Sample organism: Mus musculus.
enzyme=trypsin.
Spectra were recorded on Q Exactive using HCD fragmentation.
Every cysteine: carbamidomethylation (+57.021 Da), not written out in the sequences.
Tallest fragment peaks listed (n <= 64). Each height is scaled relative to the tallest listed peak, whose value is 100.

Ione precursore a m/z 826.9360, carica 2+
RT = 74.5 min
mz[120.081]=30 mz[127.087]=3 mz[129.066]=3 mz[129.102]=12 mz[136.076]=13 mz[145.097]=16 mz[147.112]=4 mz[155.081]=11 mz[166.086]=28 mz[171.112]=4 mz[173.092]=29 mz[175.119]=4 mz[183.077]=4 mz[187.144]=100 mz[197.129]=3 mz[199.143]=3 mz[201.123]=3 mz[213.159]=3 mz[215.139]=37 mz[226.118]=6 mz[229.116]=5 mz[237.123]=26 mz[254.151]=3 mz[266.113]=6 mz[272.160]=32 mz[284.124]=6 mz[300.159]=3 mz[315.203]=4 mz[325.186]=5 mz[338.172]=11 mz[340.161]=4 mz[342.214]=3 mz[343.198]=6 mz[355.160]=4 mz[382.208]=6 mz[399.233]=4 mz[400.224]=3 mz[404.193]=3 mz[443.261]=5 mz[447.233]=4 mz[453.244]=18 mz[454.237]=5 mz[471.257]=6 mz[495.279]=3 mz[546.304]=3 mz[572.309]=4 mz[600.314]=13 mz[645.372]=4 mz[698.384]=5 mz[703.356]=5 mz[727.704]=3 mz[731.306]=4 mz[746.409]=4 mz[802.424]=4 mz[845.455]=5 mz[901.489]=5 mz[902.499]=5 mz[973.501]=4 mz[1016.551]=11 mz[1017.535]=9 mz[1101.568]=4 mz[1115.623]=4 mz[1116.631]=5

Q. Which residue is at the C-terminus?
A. F = phenylalanine.

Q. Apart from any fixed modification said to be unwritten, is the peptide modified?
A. Yes, report a diglycine remnant of ubiquitin on K9.

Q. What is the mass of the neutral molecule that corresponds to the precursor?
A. That works out to 1651.857 Da: (m/z − 1.00728) × 2.

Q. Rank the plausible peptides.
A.
1) TLGAGAFGK(gg)VVEATAF (99%)

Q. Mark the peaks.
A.
166.086  y1
237.123  y2
338.172  y3
215.139  b2
272.160  b3
343.198  b4
400.224  b5
471.257  b6
1016.551  b10
1115.623  b11
1017.535  y9-18
197.129  b2-18
254.151  b3-18
325.186  b4-18
382.208  b5-18
453.244  b6-18
600.314  b7-18
187.144  a2
315.203  a4
443.261  a6
129.066  int. GA
145.097  int. AT-28
155.081  int. AT-18
171.112  int. LG
173.092  int. AT
199.143  int. VV
342.214  int. K(gg)V
399.233  int. GK(gg)V
447.233  int. FGK(gg)
546.304  int. FGK(gg)V
120.081  imm. F
1116.631  b11 iso1